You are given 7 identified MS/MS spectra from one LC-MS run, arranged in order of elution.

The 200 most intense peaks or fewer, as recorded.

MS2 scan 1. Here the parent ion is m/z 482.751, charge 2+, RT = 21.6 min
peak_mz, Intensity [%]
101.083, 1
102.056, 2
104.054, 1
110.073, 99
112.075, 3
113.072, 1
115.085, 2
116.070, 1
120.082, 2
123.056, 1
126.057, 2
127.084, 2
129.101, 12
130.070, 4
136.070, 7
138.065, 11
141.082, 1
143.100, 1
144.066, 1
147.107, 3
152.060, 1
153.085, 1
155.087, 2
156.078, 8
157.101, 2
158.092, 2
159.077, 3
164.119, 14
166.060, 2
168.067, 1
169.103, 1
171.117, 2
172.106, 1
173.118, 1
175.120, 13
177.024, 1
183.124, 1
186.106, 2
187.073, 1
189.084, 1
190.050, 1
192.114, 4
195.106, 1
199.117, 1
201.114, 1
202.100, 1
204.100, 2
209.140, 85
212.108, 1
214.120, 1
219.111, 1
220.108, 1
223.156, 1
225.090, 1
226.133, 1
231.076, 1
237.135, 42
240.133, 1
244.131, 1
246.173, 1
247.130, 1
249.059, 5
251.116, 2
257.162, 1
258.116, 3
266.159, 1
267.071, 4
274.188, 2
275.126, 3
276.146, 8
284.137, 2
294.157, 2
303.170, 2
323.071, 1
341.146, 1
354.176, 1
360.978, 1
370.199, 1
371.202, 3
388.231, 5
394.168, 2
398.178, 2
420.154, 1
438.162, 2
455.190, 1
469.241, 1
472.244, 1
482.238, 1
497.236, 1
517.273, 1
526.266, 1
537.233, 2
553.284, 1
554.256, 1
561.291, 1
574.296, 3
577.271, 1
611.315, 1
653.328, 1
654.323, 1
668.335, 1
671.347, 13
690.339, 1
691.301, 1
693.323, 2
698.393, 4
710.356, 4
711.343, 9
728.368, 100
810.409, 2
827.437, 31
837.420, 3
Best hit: HVGPGENVR
ID confidence: 99%
Mods: none
Matched intensity: 72%
Cleavages seen: 8 of 8
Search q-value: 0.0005
Organism: Solanum tuberosum
Observed mass: 963.487 Da
Stretches of unproven order: none
Fragment annotation:
  102.056 imm E
  110.073 imm H
  158.092 y(1)-NH3
  159.077 GE-CO internal
  175.120 y(1)
  187.073 GE internal
  209.140 a(2)
  214.120 NV internal
  237.135 b(2)
  257.162 y(2)-NH3
  266.159 a(3)
  274.188 y(2)
  276.146 b(3)-H2O
  294.157 b(3)
  341.146 GPGE internal
  371.202 y(3)-NH3
  388.231 y(3)
  497.236 PGENV internal
  517.273 y(4)
  574.296 y(5)
  577.271 b(6)
  654.323 y(6)-NH3
  671.347 y(6)
  710.356 y(7)-H2O
  711.343 y(7)-NH3
  728.368 y(7)
  810.409 y(8)-NH3
  827.437 y(8)

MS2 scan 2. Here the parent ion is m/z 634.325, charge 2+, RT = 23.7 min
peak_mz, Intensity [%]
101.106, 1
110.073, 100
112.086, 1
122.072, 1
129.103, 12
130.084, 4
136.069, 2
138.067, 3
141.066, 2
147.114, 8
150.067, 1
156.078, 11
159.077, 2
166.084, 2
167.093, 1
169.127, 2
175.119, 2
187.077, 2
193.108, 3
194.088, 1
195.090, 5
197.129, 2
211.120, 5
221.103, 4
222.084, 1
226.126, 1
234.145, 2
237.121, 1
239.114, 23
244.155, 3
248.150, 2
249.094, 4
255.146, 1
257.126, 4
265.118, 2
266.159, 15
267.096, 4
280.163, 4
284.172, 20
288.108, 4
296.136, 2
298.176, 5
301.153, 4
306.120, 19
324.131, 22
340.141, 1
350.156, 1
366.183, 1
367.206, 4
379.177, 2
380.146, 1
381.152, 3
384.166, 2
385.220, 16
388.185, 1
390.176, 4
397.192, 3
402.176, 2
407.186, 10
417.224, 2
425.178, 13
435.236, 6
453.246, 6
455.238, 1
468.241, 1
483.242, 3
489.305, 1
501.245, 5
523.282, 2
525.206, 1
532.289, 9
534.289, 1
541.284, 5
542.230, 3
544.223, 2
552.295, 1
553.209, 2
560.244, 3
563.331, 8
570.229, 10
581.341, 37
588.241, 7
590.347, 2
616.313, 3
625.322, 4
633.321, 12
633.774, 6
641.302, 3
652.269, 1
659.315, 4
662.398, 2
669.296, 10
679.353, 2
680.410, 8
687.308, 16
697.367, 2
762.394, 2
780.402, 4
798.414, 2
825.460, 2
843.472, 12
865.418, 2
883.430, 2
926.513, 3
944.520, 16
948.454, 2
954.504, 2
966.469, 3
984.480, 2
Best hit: GEHTYVPVTHK
ID confidence: 99%
Mods: none
Matched intensity: 72%
Cleavages seen: 7 of 10
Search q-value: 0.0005
Observed mass: 1266.635 Da
Stretches of unproven order: G1-H3, P7-V8
Fragment annotation:
  101.106 imm K
  110.073 imm H
  129.103 y(1)-H2O
  130.084 y(1)-NH3
  147.114 y(1)
  159.077 a(2)
  197.129 VP internal
  211.120 HT-CO internal
  221.103 HT-H2O internal
  237.121 TY-CO internal
  239.114 HT internal
  265.118 TY internal
  266.159 y(2)-H2O
  284.172 y(2)
  296.136 a(3)
  298.176 PVT internal
  306.120 b(3)-H2O
  324.131 b(3)
  367.206 y(3)-H2O
  384.166 HTY-H2O internal
  385.220 y(3)
  402.176 HTY internal
  425.178 b(4)
  435.236 PVTH internal
  501.245 HTYV internal
  532.289 y(9)-H2O++
  560.244 a(5)
  563.331 y(5)-H2O
  570.229 b(5)-H2O
  581.341 y(5)
  588.241 b(5)
  625.322 p-H2O++
  659.315 a(6)
  662.398 y(6)-H2O
  669.296 b(6)-H2O
  680.410 y(6)
  687.308 b(6)
  825.460 y(7)-H2O
  843.472 y(7)
  865.418 b(8)-H2O
  883.430 b(8)
  926.513 y(8)-H2O
  944.520 y(8)
  966.469 b(9)-H2O
  984.480 b(9)

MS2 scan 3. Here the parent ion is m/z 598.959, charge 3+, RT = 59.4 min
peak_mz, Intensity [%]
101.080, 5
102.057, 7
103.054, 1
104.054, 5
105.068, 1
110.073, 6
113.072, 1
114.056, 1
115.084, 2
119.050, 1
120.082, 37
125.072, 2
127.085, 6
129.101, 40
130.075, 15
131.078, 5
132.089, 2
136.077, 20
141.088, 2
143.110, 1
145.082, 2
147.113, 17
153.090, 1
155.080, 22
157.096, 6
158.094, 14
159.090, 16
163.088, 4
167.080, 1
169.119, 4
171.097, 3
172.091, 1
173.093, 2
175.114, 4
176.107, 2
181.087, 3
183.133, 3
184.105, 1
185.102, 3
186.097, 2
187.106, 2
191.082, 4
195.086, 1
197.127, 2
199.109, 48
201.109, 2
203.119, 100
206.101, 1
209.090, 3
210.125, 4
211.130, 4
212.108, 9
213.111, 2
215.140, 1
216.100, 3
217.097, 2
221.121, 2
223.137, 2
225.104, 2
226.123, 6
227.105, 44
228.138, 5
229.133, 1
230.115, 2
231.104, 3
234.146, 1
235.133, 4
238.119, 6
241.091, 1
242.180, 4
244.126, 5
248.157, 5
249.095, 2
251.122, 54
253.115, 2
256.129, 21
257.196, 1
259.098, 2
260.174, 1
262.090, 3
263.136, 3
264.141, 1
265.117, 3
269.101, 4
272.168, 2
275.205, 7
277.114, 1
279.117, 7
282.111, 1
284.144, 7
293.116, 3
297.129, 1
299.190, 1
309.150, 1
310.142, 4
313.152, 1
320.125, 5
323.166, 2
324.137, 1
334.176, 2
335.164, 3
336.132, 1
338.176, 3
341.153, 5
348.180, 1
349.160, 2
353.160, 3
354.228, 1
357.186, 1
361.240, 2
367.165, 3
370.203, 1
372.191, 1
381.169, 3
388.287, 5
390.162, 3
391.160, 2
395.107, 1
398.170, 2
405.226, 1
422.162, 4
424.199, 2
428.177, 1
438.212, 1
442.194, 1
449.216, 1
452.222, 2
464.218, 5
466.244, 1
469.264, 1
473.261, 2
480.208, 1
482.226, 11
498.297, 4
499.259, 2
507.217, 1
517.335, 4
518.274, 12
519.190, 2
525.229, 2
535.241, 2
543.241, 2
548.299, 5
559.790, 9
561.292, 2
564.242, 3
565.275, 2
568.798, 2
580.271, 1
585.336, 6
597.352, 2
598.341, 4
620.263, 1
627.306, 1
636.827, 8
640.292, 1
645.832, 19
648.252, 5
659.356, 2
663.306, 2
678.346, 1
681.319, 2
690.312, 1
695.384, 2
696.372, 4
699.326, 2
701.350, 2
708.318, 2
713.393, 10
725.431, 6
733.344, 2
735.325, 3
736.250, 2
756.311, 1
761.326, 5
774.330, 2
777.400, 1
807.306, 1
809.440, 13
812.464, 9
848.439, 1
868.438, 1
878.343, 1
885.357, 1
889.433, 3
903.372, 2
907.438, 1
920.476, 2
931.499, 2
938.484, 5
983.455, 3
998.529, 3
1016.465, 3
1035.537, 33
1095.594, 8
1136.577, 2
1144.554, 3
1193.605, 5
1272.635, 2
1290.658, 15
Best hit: FMPEPGTPEYEELKK
ID confidence: 99%
Mods: none
Matched intensity: 35%
Cleavages seen: 10 of 14
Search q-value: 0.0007
Observed mass: 1793.855 Da
Stretches of unproven order: F1-M2, P3-E4, Y10-E11, E12-L13
Fragment annotation:
  102.057 imm E
  104.054 imm M
  120.082 imm F
  129.101 y(1)-H2O
  136.077 imm Y
  147.113 y(1)
  238.119 PGT-H2O internal
  251.122 a(2)
  256.129 PGT internal
  257.196 y(2)-H2O
  275.205 y(2)
  279.117 b(2)
  405.226 y(6)++
  482.226 PEPGT internal
  517.335 y(4)
  518.274 y(8)++
  535.241 YEEL internal
  559.790 y(9)-H2O++
  568.798 y(9)++
  636.827 y(11)-H2O++
  645.832 y(11)++
  648.252 PEYEE internal
  701.350 y(12)-H2O++
  809.440 y(6)
  920.476 y(7)-H2O
  938.484 y(7)
  1035.537 y(8)
  1136.577 y(9)
  1193.605 y(10)
  1290.658 y(11)

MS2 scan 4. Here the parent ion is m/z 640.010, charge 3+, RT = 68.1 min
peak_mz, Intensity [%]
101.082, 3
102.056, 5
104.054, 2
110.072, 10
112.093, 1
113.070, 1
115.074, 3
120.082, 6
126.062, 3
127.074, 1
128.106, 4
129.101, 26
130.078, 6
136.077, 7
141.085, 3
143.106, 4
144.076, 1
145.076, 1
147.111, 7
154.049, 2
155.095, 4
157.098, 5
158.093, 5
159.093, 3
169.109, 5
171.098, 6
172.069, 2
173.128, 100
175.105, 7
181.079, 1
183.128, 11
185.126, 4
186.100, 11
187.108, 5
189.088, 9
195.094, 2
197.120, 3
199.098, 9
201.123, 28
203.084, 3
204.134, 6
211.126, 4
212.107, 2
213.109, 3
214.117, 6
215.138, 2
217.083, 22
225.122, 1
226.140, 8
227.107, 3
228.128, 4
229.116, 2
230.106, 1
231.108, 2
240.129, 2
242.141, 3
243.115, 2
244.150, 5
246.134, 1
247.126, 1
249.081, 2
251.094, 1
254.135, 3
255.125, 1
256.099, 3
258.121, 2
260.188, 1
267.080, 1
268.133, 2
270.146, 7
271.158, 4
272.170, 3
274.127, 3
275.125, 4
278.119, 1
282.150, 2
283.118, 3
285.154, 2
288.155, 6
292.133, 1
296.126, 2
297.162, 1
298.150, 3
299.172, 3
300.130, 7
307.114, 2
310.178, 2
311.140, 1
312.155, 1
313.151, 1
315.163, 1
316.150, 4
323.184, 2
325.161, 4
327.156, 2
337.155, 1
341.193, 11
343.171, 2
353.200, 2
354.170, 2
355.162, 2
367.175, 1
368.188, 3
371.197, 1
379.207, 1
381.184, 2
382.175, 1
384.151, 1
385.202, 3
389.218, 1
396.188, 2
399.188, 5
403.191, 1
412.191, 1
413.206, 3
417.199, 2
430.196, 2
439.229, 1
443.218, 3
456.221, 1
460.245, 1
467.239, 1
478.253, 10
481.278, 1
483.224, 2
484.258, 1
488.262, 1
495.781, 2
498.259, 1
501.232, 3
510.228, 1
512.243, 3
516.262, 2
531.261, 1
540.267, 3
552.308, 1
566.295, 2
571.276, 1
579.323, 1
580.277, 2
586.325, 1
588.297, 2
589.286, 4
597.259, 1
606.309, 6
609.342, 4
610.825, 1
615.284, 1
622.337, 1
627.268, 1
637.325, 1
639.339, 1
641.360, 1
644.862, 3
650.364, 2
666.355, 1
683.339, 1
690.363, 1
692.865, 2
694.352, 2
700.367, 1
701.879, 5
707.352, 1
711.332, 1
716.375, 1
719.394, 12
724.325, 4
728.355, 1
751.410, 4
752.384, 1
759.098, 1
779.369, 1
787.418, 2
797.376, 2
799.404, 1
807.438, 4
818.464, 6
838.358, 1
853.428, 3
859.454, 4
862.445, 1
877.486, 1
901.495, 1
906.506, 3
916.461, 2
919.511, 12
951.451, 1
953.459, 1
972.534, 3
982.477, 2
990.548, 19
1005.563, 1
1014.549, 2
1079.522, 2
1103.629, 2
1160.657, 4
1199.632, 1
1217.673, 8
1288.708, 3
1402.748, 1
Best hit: SLSEVNAGGIATVIQHHGK
ID confidence: 99%
Mods: none
Matched intensity: 56%
Cleavages seen: 17 of 18
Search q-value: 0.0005
Observed mass: 1917.008 Da
Stretches of unproven order: S1-L2
Fragment annotation:
  102.056 imm E
  110.072 imm H
  129.101 y(1)-H2O
  147.111 y(1)
  171.098 y(3)++
  173.128 a(2)
  185.126 IA internal
  187.108 y(2)-NH3
  189.088 SE-CO internal
  201.123 b(2)
  204.134 y(2)
  214.117 VN internal
  217.083 SE internal
  270.146 b(3)-H2O
  275.125 HH internal
  285.154 VNA internal
  288.155 b(3)
  299.172 AGGI internal
  300.130 NAGG internal
  316.150 SEV internal
  323.184 y(3)-H2O
  341.193 y(3)
  379.207 IQH internal
  399.188 b(4)-H2O
  417.199 b(4)
  430.196 SEVN internal
  478.253 y(4)
  495.781 y(9)++
  498.259 b(5)-H2O
  516.262 b(5)
  589.286 y(5)-NH3
  606.309 y(5)
  609.342 y(12)++
  644.862 y(13)++
  683.339 b(7)-H2O
  701.879 y(14)++
  719.394 y(6)
  751.410 y(15)++
  797.376 b(9)-H2O
  818.464 y(7)
  859.454 y(17)++
  901.495 y(8)-H2O
  919.511 y(8)
  972.534 y(9)-H2O
  982.477 b(11)-NH3
  990.548 y(9)
  1103.629 y(10)
  1160.657 y(11)
  1199.632 b(13)
  1217.673 y(12)
  1288.708 y(13)
  1402.748 y(14)

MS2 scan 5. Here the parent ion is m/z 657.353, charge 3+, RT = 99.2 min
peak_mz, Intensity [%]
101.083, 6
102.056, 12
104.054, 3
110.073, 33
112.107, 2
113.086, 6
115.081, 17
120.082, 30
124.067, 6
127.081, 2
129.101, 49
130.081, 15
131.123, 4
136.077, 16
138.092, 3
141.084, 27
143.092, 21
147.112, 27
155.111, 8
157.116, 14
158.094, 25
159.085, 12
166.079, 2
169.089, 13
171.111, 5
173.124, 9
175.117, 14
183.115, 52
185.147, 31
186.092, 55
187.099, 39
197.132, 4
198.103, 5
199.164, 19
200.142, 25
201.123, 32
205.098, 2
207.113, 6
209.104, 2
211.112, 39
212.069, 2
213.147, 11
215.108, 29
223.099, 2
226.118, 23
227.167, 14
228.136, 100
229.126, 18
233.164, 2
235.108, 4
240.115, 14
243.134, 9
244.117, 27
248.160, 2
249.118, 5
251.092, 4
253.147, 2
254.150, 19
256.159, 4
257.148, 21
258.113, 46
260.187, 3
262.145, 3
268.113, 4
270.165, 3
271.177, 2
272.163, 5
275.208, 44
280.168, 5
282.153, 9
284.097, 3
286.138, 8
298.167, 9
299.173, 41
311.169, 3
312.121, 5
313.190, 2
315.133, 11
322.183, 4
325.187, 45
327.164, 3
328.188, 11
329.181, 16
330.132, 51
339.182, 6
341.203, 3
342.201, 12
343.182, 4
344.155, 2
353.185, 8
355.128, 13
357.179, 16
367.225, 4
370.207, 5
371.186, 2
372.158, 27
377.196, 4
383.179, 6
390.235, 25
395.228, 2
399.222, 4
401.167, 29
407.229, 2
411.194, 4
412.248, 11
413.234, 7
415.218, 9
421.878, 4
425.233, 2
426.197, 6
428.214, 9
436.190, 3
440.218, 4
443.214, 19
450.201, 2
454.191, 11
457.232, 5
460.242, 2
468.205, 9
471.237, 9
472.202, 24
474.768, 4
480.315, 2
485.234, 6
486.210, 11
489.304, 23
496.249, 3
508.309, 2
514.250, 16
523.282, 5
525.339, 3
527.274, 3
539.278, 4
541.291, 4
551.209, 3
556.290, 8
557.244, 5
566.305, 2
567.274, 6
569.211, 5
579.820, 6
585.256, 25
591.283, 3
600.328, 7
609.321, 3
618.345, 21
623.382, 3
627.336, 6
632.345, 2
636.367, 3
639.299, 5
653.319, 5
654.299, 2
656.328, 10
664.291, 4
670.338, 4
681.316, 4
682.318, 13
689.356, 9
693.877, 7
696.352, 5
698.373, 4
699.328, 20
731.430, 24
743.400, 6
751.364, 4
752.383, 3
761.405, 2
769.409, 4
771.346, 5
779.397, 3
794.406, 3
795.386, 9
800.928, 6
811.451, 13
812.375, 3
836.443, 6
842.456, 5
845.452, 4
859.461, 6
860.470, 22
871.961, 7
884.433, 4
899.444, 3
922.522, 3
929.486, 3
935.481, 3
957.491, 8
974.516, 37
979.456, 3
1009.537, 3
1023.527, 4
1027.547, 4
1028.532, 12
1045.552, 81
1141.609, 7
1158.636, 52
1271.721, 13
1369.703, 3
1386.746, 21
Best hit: INAADVDIIANELEVDKK
ID confidence: 99%
Mods: none
Matched intensity: 40%
Cleavages seen: 16 of 17
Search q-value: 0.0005
Organism: Solanum tuberosum
Observed mass: 1969.037 Da
Stretches of unproven order: I1-N2
Fragment annotation:
  102.056 imm E
  129.101 y(1)-H2O
  147.112 y(1)
  200.142 a(2)
  228.136 b(2)
  271.177 a(3)
  275.208 y(2)
  286.138 ADV internal
  299.173 b(3)
  315.133 ANE internal
  328.188 VDI internal
  330.132 DVD internal
  342.201 DII internal
  353.185 b(4)-NH3
  357.179 NEL internal
  370.207 b(4)
  390.235 y(3)
  401.167 ADVD internal
  428.214 IANE internal
  443.214 DVDI internal
  457.232 LEVD internal
  468.205 b(5)-NH3
  485.234 b(5)
  489.304 y(4)
  523.282 y(9)++
  567.274 b(6)-NH3
  579.820 y(10)++
  600.328 y(5)-H2O
  618.345 y(5)
  636.367 y(11)++
  681.316 b(7)-H2O
  693.877 y(12)++
  699.328 b(7)
  731.430 y(6)
  794.406 b(8)-H2O
  795.386 b(8)-NH3
  800.928 y(14)++
  836.443 y(15)++
  842.456 y(7)-H2O
  860.470 y(7)
  871.961 y(16)++
  957.491 y(8)-NH3
  974.516 y(8)
  1027.547 y(9)-H2O
  1028.532 y(9)-NH3
  1045.552 y(9)
  1141.609 y(10)-NH3
  1158.636 y(10)
  1271.721 y(11)
  1386.746 y(12)

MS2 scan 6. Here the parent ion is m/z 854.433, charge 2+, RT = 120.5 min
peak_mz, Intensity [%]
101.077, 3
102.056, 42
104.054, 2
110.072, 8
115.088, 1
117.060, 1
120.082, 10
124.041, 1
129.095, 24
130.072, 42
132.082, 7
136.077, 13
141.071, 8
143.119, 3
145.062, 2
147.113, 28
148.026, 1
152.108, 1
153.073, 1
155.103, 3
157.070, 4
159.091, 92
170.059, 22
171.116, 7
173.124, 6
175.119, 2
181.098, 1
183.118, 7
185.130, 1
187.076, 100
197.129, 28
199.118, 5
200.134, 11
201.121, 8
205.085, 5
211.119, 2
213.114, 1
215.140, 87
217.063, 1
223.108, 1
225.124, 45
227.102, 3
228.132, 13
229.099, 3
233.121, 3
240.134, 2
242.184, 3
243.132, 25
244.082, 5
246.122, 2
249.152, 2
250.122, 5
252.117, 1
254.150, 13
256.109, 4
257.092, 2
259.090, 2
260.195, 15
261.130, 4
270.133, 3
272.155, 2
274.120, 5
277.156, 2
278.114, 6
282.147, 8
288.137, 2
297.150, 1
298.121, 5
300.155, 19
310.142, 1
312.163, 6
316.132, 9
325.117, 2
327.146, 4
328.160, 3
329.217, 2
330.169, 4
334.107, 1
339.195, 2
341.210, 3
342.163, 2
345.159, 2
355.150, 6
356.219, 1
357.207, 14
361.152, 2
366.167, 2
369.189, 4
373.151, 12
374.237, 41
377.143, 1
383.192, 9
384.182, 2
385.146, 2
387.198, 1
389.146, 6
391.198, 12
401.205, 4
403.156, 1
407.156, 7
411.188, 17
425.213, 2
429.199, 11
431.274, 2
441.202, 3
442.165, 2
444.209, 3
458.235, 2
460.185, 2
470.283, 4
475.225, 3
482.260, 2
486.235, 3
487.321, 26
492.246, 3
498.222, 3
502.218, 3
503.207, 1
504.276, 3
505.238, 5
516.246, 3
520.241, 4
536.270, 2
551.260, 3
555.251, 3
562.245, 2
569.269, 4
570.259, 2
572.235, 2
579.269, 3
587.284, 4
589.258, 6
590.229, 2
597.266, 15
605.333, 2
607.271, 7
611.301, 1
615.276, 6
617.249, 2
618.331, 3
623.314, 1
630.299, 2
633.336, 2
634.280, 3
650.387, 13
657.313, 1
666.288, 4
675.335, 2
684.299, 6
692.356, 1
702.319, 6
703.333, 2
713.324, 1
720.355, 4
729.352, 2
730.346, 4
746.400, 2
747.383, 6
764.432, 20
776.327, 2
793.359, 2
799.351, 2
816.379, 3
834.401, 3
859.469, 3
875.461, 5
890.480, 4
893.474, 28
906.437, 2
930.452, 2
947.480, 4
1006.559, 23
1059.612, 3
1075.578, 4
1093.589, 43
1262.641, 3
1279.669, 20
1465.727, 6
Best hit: ELGEWSLENYLNIK
ID confidence: 99%
Mods: none
Matched intensity: 57%
Cleavages seen: 12 of 13
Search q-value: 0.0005
Observed mass: 1706.851 Da
Stretches of unproven order: E1-L2
Fragment annotation:
  102.056 a(1)
  136.077 imm Y
  147.113 y(1)
  159.091 imm W
  215.140 a(2)
  225.124 b(2)-H2O
  228.132 LN internal
  242.184 y(2)-H2O
  243.132 b(2)
  246.122 WS-CO internal
  256.109 WS-H2O internal
  260.195 y(2)
  274.120 WS internal
  277.156 YL internal
  278.114 NY internal
  282.147 b(3)-H2O
  288.137 EW-CO internal
  298.121 EW-H2O internal
  300.155 b(3)
  316.132 EW internal
  330.169 SLE internal
  373.151 GEW internal
  374.237 y(3)
  389.146 ENY-H2O internal
  391.198 NYL internal
  401.205 a(4)
  407.156 ENY internal
  411.188 b(4)-H2O
  429.199 b(4)
  444.209 SLEN internal
  460.185 GEWS internal
  486.235 LGEW internal
  487.321 y(4)
  505.238 NYLN internal
  516.246 EWSL internal
  520.241 LENY internal
  587.284 a(5)
  597.266 b(5)-H2O
  615.276 b(5)
  650.387 y(5)
  684.299 b(6)-H2O
  764.432 y(6)
  875.461 y(7)-H2O
  893.474 y(7)
  1006.559 y(8)
  1075.578 y(9)-H2O
  1093.589 y(9)
  1262.641 y(10)-NH3
  1279.669 y(10)
  1465.727 y(12)

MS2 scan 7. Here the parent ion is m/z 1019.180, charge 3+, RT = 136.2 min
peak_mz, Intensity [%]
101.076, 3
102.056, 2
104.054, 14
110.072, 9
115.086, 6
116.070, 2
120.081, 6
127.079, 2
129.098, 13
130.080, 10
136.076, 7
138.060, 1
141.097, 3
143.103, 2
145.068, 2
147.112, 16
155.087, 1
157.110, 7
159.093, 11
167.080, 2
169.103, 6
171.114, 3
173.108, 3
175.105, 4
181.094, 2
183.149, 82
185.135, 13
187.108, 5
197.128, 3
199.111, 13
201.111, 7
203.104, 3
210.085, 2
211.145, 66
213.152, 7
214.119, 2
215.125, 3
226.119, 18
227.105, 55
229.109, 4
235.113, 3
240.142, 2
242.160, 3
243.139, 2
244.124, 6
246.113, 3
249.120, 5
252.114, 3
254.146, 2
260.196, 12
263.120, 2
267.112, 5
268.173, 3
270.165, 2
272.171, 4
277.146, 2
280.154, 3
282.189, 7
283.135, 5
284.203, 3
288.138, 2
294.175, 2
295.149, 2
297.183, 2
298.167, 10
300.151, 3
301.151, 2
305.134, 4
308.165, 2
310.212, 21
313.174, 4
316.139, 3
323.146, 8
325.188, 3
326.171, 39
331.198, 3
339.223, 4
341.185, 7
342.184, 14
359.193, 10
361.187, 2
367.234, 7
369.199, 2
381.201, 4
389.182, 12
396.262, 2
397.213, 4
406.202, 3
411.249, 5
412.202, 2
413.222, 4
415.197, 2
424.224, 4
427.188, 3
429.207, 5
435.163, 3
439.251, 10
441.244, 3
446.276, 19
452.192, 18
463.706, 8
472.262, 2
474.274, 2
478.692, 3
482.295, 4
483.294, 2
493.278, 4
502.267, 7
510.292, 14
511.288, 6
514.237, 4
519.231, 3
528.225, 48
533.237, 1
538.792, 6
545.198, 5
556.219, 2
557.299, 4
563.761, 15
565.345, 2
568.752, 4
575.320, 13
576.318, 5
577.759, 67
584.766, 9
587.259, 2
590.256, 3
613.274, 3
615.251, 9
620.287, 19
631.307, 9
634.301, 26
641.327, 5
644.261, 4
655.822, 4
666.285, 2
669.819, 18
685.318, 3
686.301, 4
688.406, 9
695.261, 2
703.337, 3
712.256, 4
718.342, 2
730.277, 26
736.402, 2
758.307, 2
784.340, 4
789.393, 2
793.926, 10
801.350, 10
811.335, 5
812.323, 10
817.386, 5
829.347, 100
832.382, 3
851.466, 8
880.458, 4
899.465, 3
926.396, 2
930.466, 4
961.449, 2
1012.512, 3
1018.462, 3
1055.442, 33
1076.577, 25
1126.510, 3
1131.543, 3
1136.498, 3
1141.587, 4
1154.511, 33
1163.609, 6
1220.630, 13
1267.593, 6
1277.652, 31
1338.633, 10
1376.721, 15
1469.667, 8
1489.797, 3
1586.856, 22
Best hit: ANHEYDVPEVIAMPIVGGSPQYLEWLK
ID confidence: 99%
Mods: none
Matched intensity: 70%
Cleavages seen: 23 of 26
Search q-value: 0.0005
Observed mass: 3054.518 Da
Stretches of unproven order: A1-H3, P20-Q21
Fragment annotation:
  102.056 imm E
  104.054 imm M
  110.072 imm H
  136.076 imm Y
  147.112 y(1)
  159.093 imm W
  183.149 PI-CO internal
  197.128 VP internal
  211.145 PI internal
  214.119 VGG internal
  226.119 PQ internal
  227.105 PE internal
  260.196 y(2)
  295.149 a(3)
  301.151 VGGS internal
  305.134 b(3)-H2O
  310.212 PIV internal
  323.146 b(3)
  326.171 VPE internal
  342.184 MPI internal
  367.234 PIVG internal
  389.182 PQY internal
  413.222 IAMP internal
  435.163 b(4)-NH3
  446.276 y(3)
  452.192 b(4)
  463.706 b(8)++
  502.267 PQYL internal
  510.292 PEVIA internal
  511.288 PIVGGS internal
  528.225 b(9)++
  538.792 y(8)++
  545.198 HEYD internal
  568.752 b(10)-H2O++
  575.320 y(4)
  576.318 y(4) isotope
  577.759 b(10)++
  587.259 a(5)
  615.251 b(5)
  631.307 PQYLE internal
  634.301 b(11)++
  669.819 b(12)++
  688.406 y(5)
  730.277 b(6)
  736.402 y(13)-H2O++
  793.926 y(14)++
  801.350 a(7)
  811.335 b(7)-H2O
  812.323 b(7)-NH3
  817.386 PQYLEW internal
  829.347 b(7)
  851.466 y(6)
  926.396 b(8)
  1055.442 b(9)
  1076.577 y(8)
  1126.510 a(10)
  1136.498 b(10)-H2O
  1154.511 b(10)
  1163.609 y(9)
  1220.630 y(10)
  1267.593 b(11)
  1277.652 y(11)
  1338.633 b(12)
  1376.721 y(12)
  1469.667 b(13)
  1489.797 y(13)
  1586.856 y(14)

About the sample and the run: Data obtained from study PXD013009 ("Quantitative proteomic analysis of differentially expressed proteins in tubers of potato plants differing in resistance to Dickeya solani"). Source organism: Solanum tuberosum. The study compares tuber proteomes of potato cultivars and diploid Solanum hybrid clones that are highly resistant or susceptible to the soft-rot bacterium Dickeya solani. Tubers were wounded and inoculated with bacteria, mock-inoculated with water, or left intact, and sampled 8 hours later for label-free proteomics. Sample details: material: tuber tissue. Proteolysis was carried out with trypsin. Instrument = Q Exactive.